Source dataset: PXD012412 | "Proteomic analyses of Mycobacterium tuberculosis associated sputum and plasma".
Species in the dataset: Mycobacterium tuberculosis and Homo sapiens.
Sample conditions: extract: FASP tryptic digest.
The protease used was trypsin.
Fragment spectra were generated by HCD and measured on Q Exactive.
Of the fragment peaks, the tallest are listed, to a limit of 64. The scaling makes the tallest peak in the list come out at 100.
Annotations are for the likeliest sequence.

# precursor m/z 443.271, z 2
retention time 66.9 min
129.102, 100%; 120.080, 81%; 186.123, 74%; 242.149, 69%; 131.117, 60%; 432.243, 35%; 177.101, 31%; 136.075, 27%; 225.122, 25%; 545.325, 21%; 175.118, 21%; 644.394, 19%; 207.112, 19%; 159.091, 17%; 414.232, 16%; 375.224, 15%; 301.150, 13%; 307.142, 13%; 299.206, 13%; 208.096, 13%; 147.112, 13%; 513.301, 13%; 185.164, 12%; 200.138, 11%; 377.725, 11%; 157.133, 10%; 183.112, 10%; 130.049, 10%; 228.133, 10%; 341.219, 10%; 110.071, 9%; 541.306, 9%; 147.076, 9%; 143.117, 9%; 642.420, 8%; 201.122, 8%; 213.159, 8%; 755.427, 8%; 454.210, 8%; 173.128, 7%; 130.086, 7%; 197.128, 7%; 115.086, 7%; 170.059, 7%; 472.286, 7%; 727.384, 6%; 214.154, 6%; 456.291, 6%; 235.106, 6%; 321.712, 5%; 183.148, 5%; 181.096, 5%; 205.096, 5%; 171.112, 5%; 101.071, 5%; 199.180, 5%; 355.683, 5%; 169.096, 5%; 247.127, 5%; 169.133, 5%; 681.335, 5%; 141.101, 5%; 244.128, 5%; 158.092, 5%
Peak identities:
* 247.127 = y2 +DL
* 375.224 = y3 +K
* 432.243 = y4 +G
* 545.325 = y5 +L
* 644.394 = y6 +V
* 242.149 = b2 +LQ
* 341.219 = b3 +V
* 377.725 = b7^2+
* 414.232 = y4-18
* 755.427 = y7-17
* 225.122 = b2-17
* 214.154 = a2
* 299.206 = internal LGK
* 301.150 = internal GKD
* 101.071 = Q immonium
Proposed peptide: LQVLGKDL
Match probability: 0.99
Mods: none | Chemical formula: C40H72N10O12 | Theoretical neutral mass: 884.5331 Da | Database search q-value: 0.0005 | Protein match: Leucine-rich alpha-2-glycoprotein (LRG1, P02750) | Position in protein: 224-231 | Species: Homo sapiens | Precursor neutral mass: 884.527 Da | Specificity: one end was not made by the enzyme | Order taken from the database: L1-Q2